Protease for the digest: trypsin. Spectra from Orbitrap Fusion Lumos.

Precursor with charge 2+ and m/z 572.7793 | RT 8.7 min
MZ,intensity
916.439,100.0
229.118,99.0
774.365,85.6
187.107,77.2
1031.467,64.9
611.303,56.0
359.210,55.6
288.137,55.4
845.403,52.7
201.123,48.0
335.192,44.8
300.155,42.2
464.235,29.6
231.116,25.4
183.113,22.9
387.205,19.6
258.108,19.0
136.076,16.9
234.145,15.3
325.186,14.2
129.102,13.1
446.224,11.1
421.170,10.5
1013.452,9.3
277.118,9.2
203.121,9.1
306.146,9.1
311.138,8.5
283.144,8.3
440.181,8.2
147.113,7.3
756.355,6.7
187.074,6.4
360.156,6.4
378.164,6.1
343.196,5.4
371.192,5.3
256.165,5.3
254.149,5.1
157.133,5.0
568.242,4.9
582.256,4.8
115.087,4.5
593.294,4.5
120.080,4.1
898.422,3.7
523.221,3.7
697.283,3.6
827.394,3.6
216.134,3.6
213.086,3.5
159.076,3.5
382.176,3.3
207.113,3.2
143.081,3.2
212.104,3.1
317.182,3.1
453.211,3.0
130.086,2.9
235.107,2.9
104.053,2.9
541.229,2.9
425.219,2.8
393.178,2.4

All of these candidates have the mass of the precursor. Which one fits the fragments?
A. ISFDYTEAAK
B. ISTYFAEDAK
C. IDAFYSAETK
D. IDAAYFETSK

IDAAYFETSK, labeled D. Number of matched b and y ions: 3 for A, 3 for B, 6 for C and 12 for D.

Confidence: 0.99
Assignments: 916.439 [y8], 229.118 [b2], 774.365 [y6], 1031.467 [y9], 611.303 [y5], 845.403 [y7], 201.123 [a2], 335.192 [y3], 300.155 [b3], 464.235 [y4], 258.108 [DAA internal], 136.076 [Imm-Y], 234.145 [y2], 129.102 [y1-H2O], 446.224 [y4-H2O], 421.170 [DAAY internal], 1013.452 [y9-H2O], 277.118 [FE internal], 306.146 [AAY internal], 311.138 [YF internal], 283.144 [YF-CO internal], 440.181 [YFE internal], 147.113 [y1], 756.355 [y6-H2O], 360.156 [FET-H2O internal], 378.164 [FET internal], 343.196 [a4], 371.192 [b4], 115.087 [AA-CO internal], 593.294 [y5-H2O], 120.080 [Imm-F], 898.422 [y8-H2O], 827.394 [y7-H2O], 216.134 [y2-H2O], 382.176 [AYF internal], 207.113 [AY-CO internal], 143.081 [AA internal], 317.182 [y3-H2O], 453.211 [AAYF internal], 130.086 [y1-NH3], 235.107 [AY internal], 541.229 [YFET internal]